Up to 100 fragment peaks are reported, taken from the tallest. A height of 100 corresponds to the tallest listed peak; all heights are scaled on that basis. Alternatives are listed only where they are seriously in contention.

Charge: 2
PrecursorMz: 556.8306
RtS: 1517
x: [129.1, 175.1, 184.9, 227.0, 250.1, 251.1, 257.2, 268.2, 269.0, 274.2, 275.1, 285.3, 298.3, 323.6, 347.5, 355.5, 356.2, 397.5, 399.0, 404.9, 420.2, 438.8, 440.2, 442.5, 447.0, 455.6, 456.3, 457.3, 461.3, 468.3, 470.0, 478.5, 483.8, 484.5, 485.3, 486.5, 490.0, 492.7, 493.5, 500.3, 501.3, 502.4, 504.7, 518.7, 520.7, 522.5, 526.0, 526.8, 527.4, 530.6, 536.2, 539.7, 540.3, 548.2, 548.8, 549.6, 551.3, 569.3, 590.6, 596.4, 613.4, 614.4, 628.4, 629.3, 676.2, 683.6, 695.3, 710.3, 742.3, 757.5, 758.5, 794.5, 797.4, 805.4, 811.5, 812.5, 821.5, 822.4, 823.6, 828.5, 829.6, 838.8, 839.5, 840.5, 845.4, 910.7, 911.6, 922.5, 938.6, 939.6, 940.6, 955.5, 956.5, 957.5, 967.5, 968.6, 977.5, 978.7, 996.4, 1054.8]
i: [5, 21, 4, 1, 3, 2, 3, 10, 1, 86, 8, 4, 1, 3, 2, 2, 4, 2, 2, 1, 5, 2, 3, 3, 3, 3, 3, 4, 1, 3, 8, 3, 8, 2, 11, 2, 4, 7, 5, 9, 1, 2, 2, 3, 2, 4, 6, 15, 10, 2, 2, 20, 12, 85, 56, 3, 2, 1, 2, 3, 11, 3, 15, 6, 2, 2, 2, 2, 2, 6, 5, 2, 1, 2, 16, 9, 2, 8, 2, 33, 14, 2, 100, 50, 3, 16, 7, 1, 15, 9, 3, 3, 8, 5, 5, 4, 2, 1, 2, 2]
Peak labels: y1 +R 175.1, y2 +V 274.2, y4 +PE 500.3, y5 +K 628.4, y6 +E 757.5, y7 +A 828.5, b2 +KR 285.3, b3 +A 356.2, b4 +E 485.3, b5 +K 613.4, b7 +PE 839.5, b8 +V 938.6, b8++ 470.0, y8-NH3 967.5, y8-H2O++ 483.8, b2-NH3 268.2, b4-NH3 468.3, b5-NH3 596.4, b7-H2O 821.5, b7-NH3 822.4, a4 457.3, a7 or y7-NH3 811.5, precursor-H2O++ 548.2, b4 isotope 486.5, y4 isotope 501.3, b5 isotope 614.4, y5 isotope 629.3, y7 isotope 829.6, b7 isotope 840.5, b8 isotope 939.6, y8-NH3 isotope 968.6
Possible peptides:
1) KRAEKPEVR, probability 99%
Formula: C47H85N17O14; Monoisotopic mass: 1111.6462 Da; Mass error: +0.4 ppm; Intensity explained: 64%; Cleavages seen: 6 of 8; Precursor neutral mass: 1111.647 Da

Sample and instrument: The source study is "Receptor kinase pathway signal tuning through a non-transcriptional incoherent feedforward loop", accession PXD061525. This one is from Arabidopsis thaliana. Sample conditions: treatment: CLE45 peptide; material: roots; dose: 20 nM; time: 3 h treatment; extract: anti-GFP immunoprecipitate, gel lane 15-250 kDa. Digestion was done with trypsin. The data come from Orbitrap Fusion. Expect fragment mass errors of up to 0.5 m/z.